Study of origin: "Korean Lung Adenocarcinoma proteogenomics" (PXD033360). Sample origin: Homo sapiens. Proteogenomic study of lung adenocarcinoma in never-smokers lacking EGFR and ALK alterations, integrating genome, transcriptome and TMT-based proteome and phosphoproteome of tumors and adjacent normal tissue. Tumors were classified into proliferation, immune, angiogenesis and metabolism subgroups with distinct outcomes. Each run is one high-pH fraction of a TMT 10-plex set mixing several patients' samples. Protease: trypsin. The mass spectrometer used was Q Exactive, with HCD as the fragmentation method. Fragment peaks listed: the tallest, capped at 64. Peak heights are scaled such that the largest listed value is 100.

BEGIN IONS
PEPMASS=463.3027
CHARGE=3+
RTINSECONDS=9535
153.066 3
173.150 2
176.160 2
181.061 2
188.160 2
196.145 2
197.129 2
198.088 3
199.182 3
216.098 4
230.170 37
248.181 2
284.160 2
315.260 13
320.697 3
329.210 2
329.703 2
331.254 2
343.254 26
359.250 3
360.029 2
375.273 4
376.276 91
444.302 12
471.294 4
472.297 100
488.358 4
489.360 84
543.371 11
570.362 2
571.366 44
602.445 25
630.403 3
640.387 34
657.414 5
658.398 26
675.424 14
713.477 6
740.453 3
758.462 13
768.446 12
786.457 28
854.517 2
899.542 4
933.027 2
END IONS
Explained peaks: 198.088 internal SQ-18; 216.098 internal SQ; 230.170 intact tag; 315.260 a1; 343.254 b1; 359.250 y1-17; 376.276 y1; 444.302 a2; 472.297 b2; 489.360 y2; 543.371 a3; 571.366 b3; 602.445 y3; 630.403 a4; 640.387 b4-18; 658.398 b4; 713.477 y4-17; 758.462 a5; 768.446 b5-18; 786.457 b5; 899.542 b6
Call: (tmt)-IEVSQLLK(tmt)
How sure: high
Could also be: (tmt)-LEVSQILK(tmt), very low
Mods: a TMT 6/10/11-plex tag on the N-terminus and a TMT 6/10/11-plex tag on K8
Formula: C58[13C]8H116N12[15N]2O17